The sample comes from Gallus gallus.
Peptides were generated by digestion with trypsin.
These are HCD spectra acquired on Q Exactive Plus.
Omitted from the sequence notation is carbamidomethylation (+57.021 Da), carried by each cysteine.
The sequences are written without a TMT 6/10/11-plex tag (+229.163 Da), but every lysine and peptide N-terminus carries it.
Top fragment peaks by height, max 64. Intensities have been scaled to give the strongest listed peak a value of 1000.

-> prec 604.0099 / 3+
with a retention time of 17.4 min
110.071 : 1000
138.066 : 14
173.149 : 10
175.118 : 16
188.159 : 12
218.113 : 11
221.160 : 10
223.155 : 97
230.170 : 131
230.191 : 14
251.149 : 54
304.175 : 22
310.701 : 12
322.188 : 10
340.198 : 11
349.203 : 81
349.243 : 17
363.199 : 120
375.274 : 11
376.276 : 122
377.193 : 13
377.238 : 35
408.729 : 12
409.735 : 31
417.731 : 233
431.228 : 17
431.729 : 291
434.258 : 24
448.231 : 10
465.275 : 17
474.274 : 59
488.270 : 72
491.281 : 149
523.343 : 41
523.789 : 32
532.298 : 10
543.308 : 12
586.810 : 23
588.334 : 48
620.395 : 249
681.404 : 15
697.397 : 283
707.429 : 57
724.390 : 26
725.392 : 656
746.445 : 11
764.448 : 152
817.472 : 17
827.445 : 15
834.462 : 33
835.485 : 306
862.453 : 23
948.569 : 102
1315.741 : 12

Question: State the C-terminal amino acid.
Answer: It is lysine (K).

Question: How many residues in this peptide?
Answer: A total of 13 residues.

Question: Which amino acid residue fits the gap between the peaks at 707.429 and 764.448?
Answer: Between the peaks lies a gap of 57.019, matching glycine (G), for which the residue mass is 57.021.

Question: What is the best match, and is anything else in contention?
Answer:
#1 FGGPHHIAGSPFK, probability 99%

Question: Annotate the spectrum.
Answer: immonium H 110.071, b5 725.392, y6 835.485, b6^2+ 431.729, a5 697.397, y3 620.395, y5 764.448, b3 491.281, whole tag 230.170, y1 376.276, b5^2+ 363.199, y7 948.569, internal HI-28 223.155, b7^2+ 488.270, y4 707.429, internal HI 251.149, b4 588.334, y2 523.343, b1 377.238, b8^2+ 523.789, y6-17^2+ 409.735, b2 434.258, b6 862.453, b10-18^2+ 586.810, y6-18 817.472, a1 349.243, y3^2+ 310.701, y5-18 746.445, internal HIA 322.188

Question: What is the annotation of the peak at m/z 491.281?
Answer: Peak at m/z 491.281, assigned b3: the first 3 residues (FGG), charge 1+.

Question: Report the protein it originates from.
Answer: Filamin (Q90WF1), residues 2450 to 2462.

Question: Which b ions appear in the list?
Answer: b1, b2, b3, b4, b5, b6, b7 and b8.